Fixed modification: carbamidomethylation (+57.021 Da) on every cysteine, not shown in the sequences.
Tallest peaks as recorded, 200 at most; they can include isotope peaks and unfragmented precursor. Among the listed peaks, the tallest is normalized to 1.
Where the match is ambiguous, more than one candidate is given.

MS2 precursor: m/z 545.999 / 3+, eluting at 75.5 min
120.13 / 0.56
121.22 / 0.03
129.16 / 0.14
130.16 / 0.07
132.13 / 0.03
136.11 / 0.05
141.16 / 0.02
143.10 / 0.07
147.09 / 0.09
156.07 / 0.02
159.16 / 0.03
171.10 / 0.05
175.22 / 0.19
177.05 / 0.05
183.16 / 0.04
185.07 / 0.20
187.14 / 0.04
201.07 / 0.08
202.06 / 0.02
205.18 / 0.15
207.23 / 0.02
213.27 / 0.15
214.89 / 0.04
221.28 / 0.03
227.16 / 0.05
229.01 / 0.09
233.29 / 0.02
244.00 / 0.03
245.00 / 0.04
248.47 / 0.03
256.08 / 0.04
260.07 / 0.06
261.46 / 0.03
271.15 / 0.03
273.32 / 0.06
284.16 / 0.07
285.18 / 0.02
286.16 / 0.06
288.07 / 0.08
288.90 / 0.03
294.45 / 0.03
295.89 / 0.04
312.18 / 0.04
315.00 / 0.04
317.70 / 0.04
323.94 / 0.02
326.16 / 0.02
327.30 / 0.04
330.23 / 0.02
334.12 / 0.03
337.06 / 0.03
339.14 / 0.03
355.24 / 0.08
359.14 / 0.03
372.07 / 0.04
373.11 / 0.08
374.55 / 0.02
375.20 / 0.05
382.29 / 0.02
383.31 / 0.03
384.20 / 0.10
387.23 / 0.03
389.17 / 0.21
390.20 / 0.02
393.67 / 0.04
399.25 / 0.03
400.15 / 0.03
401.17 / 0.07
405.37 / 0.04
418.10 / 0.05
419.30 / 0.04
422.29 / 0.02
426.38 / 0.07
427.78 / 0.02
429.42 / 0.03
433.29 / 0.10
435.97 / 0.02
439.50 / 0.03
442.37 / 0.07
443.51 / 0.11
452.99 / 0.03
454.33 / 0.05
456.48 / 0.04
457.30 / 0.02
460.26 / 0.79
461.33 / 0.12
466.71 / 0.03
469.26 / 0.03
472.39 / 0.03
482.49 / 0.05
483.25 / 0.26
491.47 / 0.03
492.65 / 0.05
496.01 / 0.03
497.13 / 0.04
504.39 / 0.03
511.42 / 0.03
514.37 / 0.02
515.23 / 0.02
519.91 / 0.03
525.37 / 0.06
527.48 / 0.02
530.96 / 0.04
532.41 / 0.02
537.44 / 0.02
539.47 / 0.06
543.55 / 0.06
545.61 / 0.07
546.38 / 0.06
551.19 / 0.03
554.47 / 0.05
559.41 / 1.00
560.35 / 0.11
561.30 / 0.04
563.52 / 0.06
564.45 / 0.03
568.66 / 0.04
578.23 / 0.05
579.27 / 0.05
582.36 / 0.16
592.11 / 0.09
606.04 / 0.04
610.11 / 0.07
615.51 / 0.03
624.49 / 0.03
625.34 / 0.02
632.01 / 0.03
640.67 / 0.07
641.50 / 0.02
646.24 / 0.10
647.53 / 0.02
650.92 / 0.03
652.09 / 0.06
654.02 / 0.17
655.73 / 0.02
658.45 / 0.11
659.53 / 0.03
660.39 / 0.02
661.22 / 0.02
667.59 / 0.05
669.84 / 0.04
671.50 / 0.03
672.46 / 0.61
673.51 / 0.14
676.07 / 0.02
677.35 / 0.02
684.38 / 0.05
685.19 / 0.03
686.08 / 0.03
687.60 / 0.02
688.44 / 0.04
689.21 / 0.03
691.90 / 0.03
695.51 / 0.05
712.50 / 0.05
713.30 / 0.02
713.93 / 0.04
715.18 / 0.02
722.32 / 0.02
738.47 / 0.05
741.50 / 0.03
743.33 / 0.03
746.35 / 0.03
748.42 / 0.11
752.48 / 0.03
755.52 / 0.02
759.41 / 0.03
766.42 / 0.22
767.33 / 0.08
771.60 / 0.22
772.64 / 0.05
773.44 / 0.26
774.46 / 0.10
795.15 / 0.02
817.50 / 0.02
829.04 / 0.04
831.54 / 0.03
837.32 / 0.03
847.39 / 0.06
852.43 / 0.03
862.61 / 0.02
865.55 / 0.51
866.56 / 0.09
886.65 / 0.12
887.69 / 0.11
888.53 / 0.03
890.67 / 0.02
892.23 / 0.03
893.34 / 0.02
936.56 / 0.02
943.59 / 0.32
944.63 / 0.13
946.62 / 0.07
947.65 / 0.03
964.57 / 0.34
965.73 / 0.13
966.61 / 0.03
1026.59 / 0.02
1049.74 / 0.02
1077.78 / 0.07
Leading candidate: [-17.0265]-QTGLKPSAVVIVATIR (prob. 99%)
Modified residues: cyclisation to pyroglutamate on the N-terminus
Elemental formula: C74H130N20O21
Calculated monoisotopic mass: 1634.9719 Da
Matched intensity: 39%
Backbone bonds with an ion: 8 of 15
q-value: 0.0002
Protein: Formate--tetrahydrofolate ligase (fhs, A9VZT0)
Observed mass: 1634.975 Da
Order not fixed by the main ion series: Q1-L4, K5-A8, T14-I15
Fragment assignments: 175.22: y1 +R, 389.17: y3 +TI, 460.26: y4 +A, 559.41: y5 +V, 672.46: y6 +I, 771.60: y7 +V, 383.31: b4, 766.42: b8, 384.20: b8^2, 865.55: b9 +V, 433.29: b9^2, 964.57: b10 +V, 748.42: b8-18, 185.07: a2, 483.25: b10^2 or a5, 390.20: y3 M+1, 461.33: y4 M+1, 560.35: y5 M+1, 673.51: y6 M+1, 767.33: b8 M+1, 772.64: y7 M+1, 866.56: b9 M+1, 965.73: b10 M+1

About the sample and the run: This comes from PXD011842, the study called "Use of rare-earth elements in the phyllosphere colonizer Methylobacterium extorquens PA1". The sample was prepared from Methylorubrum extorquens PA1. Sample details: strain: PA1; material: bacterial cells. For digestion, trypsin was used. MS instrument: Orbitrap Fusion | fragmentation: HCD. Fragment masses are of low resolution, good to about 0.5 m/z.